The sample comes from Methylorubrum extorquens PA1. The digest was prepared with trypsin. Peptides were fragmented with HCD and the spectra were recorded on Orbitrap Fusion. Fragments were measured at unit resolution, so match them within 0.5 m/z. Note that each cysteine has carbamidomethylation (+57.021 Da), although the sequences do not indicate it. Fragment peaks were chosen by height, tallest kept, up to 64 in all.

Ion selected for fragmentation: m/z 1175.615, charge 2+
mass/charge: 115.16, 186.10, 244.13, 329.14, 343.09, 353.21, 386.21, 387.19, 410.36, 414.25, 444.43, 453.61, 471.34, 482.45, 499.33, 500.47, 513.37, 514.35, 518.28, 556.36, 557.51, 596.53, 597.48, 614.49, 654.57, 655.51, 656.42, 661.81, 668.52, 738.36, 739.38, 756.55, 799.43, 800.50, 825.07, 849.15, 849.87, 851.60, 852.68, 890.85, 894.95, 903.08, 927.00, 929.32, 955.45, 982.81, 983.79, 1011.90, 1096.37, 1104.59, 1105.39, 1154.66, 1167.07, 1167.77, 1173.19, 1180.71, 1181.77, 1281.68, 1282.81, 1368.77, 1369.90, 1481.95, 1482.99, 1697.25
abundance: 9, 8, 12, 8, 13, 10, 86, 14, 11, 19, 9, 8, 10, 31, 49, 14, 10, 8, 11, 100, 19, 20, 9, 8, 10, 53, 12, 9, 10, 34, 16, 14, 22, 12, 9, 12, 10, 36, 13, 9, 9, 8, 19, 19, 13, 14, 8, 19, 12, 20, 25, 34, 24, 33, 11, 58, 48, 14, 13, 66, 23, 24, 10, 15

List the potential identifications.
{"[+43.0058]-VADGLGVTIISTPQGVMADHVAR": 0.90}

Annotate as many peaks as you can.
{"482.45": "y4", "668.52": "y6", "799.43": "y7", "955.45": "y9", "1180.71": "y11", "1281.68": "y12", "1368.77": "y13", "1481.95": "y14", "1011.90": "y20^2", "1104.59": "y22^2", "329.14": "b3", "386.21": "b4", "499.33": "b5", "556.36": "b6", "655.51": "b7", "756.55": "b8", "738.36": "b8-18", "851.60": "b9-18", "115.16": "a1", "186.10": "a2", "471.34": "a5", "387.19": "b4 13C", "500.47": "b5 13C", "557.51": "b6 13C", "656.42": "b7 13C", "739.38": "b8-18 13C", "800.50": "y7 13C", "852.68": "b9-18 13C", "1181.77": "y11 13C", "1282.81": "y12 13C", "1369.90": "y13 13C", "1482.99": "y14 13C"}